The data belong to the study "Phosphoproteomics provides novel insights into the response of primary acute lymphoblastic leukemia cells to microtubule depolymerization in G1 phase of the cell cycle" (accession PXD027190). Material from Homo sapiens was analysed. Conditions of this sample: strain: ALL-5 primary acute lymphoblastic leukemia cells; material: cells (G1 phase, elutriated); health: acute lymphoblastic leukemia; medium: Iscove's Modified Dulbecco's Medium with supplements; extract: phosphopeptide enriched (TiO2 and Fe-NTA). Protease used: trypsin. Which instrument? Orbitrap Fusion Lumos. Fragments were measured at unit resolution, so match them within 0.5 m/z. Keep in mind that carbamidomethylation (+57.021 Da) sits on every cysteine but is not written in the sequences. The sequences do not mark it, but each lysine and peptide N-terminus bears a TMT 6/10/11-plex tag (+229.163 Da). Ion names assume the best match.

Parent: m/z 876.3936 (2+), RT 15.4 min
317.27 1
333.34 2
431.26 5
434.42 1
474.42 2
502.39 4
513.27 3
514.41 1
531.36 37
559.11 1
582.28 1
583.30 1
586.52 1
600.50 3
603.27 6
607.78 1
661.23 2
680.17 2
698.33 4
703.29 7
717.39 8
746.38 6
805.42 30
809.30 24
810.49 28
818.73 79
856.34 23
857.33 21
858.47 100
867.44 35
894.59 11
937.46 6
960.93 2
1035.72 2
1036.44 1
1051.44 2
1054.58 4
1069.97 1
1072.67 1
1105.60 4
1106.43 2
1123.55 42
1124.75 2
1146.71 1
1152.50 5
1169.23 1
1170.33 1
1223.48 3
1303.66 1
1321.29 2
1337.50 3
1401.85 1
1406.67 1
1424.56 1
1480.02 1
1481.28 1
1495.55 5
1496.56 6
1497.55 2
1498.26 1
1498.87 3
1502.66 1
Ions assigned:
- b2, 431.26
- a3, 474.42
- b3, 502.39
- y5-H2O, 513.27
- y5-H2O isotope, 514.41
- y5, 531.36
- y6-H3PO4, 600.50
- b4, 603.27
- y6, 698.33
- b5, 717.39
- precursor-H2O^2+, 867.44
- y9-H3PO4, 937.46
- y10-H3PO4, 1051.44
- b8, 1054.58
- b9-H3PO4, 1123.55
- y11-H3PO4, 1152.50
- y12-H3PO4, 1223.48
- y13-H3PO4, 1337.50
Leading candidate: SNATNSSYS[Phospho]PTTGR [confident]
PTMs: phosphorylation on S9
Theoretical neutral mass: 1750.7726 Da
Bond coverage: 6 of 13
Residues the ladder does not order: S1-N2, S6-Y8, P10-R14